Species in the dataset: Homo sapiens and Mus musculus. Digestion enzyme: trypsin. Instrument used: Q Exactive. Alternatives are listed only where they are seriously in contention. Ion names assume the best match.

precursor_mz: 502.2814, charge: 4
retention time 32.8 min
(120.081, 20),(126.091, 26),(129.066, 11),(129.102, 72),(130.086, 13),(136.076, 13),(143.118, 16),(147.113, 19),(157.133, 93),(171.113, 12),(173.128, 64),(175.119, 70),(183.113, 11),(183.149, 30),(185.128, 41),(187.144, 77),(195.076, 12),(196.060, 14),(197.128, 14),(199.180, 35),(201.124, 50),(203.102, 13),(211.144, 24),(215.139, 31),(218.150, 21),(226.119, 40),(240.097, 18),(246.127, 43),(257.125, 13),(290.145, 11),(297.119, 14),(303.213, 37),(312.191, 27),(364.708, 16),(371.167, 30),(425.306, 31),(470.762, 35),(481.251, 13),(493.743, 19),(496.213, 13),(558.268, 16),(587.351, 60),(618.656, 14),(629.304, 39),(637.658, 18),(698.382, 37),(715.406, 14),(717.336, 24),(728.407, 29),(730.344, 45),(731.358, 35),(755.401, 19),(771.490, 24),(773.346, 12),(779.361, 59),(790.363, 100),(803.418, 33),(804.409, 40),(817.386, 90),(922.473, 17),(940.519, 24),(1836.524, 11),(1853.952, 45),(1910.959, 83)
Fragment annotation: y1-H2O = 129.102 | y1-NH3 = 130.086 | y1 = 147.113 | y2-NH3 = 201.124 | y2 = 218.150 | y9 2+ = 470.762 | y6 = 587.351 | y7-NH3 = 698.382 | y7 = 715.406 | b7 = 755.401 | y9 = 940.519
Best match: LKEQGQAPITPQQGQALAK (90%)
Elemental formula: C87H148N26O28
Explained intensity: 18%
Bonds covered: 6 of 18
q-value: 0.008
Protein match: Rho-related GTP-binding protein RhoG (RHOG, P84095)
Position in protein: 129-147
Order not shown by the fragments: L1-A7, P8-T10, P11-Q12, G14-L17